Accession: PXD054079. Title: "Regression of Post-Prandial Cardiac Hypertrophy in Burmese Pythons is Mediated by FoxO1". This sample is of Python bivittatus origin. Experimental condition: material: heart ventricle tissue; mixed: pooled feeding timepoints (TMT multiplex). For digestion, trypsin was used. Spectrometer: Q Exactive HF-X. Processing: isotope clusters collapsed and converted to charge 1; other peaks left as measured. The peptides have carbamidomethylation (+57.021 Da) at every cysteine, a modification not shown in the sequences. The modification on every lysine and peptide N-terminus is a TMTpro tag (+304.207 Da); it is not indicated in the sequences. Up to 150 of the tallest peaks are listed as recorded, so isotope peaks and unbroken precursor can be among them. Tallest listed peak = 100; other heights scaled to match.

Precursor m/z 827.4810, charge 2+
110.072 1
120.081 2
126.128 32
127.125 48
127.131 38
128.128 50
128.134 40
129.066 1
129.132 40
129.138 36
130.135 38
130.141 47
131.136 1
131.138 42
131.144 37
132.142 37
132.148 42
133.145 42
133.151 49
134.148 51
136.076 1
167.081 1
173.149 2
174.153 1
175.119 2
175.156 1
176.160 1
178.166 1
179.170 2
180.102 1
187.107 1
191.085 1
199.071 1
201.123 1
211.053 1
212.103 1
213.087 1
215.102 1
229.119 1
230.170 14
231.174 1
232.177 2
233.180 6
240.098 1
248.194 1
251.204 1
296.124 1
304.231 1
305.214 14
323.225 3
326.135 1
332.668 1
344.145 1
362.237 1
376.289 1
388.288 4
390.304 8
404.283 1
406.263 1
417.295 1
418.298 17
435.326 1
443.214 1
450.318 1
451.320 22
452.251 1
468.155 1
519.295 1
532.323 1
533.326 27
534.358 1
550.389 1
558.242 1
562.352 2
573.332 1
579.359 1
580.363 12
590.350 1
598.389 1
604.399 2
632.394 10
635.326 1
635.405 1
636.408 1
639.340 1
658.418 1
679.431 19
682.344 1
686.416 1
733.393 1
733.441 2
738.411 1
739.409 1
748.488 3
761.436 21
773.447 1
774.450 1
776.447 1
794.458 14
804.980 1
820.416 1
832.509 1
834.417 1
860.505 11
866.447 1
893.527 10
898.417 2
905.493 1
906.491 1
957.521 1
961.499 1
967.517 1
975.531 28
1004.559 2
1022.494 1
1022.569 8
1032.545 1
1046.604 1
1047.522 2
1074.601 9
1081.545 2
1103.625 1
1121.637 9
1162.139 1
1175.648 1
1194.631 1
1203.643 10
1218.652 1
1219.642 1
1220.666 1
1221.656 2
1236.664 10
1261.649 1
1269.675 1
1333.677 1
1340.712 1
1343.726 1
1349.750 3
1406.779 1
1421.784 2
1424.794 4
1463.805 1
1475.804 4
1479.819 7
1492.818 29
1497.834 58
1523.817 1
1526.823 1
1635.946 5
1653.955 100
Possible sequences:
1. IDVEVDVEK: high
Molecular formula: C61[13C]14H126N12[15N]4O24
Mass error: -0.5 ppm
Matched intensity: 84%
Backbone bonds with an ion: 8 of 8
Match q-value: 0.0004
Protein's organism: Python bivittatus
Observed mass: 1652.947 Da
Explained peaks:
451.320  y1
580.363  y2
679.431  y3
794.458  y4
893.527  y5
1022.569  y6
1121.637  y7
1236.664  y8
418.298  b1
533.326  b2
632.394  b3
761.436  b4
860.505  b5
975.531  b6
1074.601  b7
1203.643  b8
562.352  y2-H2O
776.447  y4-H2O
1004.559  y6-H2O
1103.625  y7-H2O
1218.652  y8-H2O
957.521  b6-H2O
390.304  a1
604.399  a3
733.441  a4
832.509  a5
1046.604  a7
1175.648  a8
1653.955  prec
187.107  internal DV-CO
201.123  internal VE-CO
215.102  internal DV
229.119  internal VE
326.135  internal DVE-H2O
344.145  internal DVE
443.214  internal DVEV
305.214  tag ion
126.128  tag reporter
127.125  tag reporter
127.131  tag reporter
128.128  tag reporter
128.134  tag reporter
129.132  tag reporter
129.138  tag reporter
130.135  tag reporter
130.141  tag reporter
131.136  tag reporter
131.138  tag reporter
131.144  tag reporter
132.142  tag reporter
132.148  tag reporter
133.145  tag reporter
133.151  tag reporter
134.148  tag reporter